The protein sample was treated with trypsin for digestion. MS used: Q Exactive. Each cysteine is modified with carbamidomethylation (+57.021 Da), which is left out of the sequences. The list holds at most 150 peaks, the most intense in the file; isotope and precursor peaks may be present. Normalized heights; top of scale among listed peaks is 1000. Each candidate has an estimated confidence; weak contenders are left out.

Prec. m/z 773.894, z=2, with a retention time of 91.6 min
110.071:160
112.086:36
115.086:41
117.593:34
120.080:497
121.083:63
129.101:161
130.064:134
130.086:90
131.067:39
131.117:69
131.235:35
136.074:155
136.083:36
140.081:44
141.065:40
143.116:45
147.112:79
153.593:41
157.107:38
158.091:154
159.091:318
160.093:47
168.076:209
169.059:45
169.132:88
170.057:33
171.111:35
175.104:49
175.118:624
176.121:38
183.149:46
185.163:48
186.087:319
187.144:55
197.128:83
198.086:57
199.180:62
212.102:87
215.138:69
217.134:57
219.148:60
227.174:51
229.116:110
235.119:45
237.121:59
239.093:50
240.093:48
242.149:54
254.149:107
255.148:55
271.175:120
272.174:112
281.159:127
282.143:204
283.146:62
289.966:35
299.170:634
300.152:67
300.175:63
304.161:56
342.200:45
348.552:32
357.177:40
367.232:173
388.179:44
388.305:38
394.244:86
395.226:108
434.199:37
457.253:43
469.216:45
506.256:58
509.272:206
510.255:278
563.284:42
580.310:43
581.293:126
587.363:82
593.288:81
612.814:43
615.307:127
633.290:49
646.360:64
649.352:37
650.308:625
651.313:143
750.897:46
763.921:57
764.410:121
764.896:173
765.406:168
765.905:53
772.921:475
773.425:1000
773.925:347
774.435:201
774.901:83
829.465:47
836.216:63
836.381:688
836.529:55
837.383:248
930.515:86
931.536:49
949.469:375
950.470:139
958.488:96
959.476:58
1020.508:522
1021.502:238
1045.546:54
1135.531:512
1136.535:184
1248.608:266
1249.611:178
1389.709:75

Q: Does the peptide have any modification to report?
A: No, none to report.

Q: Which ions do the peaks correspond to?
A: immonium R-NH3 112.086, internal GL-CO 143.116, y1-H2O 157.107, a2 158.091, immonium W 159.091, immonium W+i 160.093, b2-H2O 168.076, b2-NH3 169.059, internal GL 171.111, y1 175.118, y1+i 176.121, b2 186.087, internal LL-CO 199.180, internal LL 227.174, internal LD 229.116, a3 271.175, b3-H2O 281.159, b3-NH3 282.143, b3-NH3+i 283.146, b3 299.170, internal LDA 300.152, b3+i 300.175, y2 304.161, internal LLD 342.200, y3-NH3 388.179, b4-H2O 394.244, b4-NH3 395.226, y4 506.256, b5-H2O 509.272, b5-NH3 510.255, b6-H2O 580.310, b6-NH3 581.293, y5 593.288, y6 650.308, y6+i 651.313, precursor-H2O^2 764.896, y7 836.381, y7+i 837.383, y8 949.469, y8+i 950.470, y9 1020.508, y10 1135.531, y10+i 1136.535, y11 1248.608, y11+i 1249.611

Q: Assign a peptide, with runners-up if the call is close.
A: QGLLDALWGSTTER, firm

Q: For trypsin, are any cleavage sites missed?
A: No missed cleavages.

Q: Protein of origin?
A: Putative Universal stress protein (NITMOv2_2991, A0A0K2GEL7), residues 256 to 269.

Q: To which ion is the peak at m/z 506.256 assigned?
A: m/z 506.256: y4, the last 4 residues (TTER), charge 1+.